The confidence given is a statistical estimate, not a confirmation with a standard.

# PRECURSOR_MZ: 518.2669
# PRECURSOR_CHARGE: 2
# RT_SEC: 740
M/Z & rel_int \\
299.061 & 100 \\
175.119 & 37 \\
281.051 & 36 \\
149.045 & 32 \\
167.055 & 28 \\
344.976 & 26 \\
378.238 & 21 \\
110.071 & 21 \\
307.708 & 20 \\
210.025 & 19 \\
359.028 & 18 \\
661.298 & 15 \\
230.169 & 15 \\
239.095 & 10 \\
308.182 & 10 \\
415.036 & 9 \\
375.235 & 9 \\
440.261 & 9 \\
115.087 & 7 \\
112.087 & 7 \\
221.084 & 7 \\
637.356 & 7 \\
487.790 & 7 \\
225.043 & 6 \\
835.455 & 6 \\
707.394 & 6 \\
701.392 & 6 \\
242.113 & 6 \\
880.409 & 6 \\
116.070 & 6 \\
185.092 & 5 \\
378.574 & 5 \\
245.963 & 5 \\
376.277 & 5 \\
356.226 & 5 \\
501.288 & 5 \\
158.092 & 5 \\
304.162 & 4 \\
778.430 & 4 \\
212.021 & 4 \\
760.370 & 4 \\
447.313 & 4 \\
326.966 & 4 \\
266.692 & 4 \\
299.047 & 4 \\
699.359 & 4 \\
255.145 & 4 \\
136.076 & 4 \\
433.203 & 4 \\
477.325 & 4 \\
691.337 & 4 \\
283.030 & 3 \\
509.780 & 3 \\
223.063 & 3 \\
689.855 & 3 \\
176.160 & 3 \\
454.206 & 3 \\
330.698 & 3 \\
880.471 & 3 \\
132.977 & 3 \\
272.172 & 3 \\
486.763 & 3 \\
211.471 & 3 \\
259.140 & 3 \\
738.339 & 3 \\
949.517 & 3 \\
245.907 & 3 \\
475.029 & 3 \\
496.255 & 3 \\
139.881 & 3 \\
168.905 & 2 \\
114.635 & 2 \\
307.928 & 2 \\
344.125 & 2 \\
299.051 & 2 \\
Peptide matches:
- (+229.16)-DSGGDVTR (0.90)
PTMs: a TMT 6/10/11-plex tag on the N-terminus
Explained intensity: 15%
Bond coverage: 4 of 7
Protein's organism: Mus musculus
Labelled peaks:
- 175.12: y1
- 375.24: y3
- 691.34: y7
- 661.30: b5
- 760.37: b6
- 158.09: y1-NH3
- 259.14: y2-NH3
- 112.09: R-NH3 immonium
- 230.17: cleaved tag

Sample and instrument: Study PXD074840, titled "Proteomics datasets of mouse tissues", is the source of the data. Sampled organism(s): Mus musculus. Experimental condition: strain: C57BL/6N; sex: male and female mixed in TMT set. The proteins were cleaved with trypsin. Instrument used: Orbitrap Exploris 240. Fragmentation used: HCD.